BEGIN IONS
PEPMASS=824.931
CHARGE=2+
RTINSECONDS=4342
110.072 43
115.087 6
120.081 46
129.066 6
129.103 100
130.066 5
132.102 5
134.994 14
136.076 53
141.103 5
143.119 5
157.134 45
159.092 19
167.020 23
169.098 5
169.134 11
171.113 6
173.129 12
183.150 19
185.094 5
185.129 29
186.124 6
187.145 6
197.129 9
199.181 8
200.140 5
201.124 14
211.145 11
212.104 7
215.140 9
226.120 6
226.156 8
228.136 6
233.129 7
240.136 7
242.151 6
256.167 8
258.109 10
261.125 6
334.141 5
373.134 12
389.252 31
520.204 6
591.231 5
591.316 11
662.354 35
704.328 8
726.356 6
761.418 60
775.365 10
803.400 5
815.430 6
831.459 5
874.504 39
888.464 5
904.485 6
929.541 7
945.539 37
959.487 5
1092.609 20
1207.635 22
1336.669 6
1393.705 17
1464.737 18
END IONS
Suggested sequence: AIAGEDFAIVASDTRL - near certain
Modified residues: none | Chemical formula: C72H117N19O25 | Share of listed intensity explained: 50% | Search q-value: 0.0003 | Protein's organism: Homo sapiens
Annotated peaks: 761.418 is y7, 120.081 is immonium F, 157.134 is a2, 874.504 is y8, 945.539 is y9, 662.354 is y6, 389.252 is y3, 185.129 is b2, 1207.635 is y11, 1092.609 is y10, 1464.737 is y14, 1393.705 is y13, 373.134 is internal-AGED, 591.316 is y5, 258.109 is internal-AGE, 775.365 is b8, 704.328 is b7, 256.167 is b3, 1336.669 is y12, 129.066 is internal-AG, 171.113 is internal-VA, 242.151 is internal-IAG, 334.141 is internal-DFA, 143.119 is internal-VA-CO, 132.102 is y1

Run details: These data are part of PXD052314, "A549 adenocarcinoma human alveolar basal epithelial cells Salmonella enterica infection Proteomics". Species in the dataset: Escherichia coli and Homo sapiens. Sample details: strain: A549; material: cells. The peptides were measured without protease digestion. Fragmentation by HCD; spectra measured on Orbitrap Exploris 480.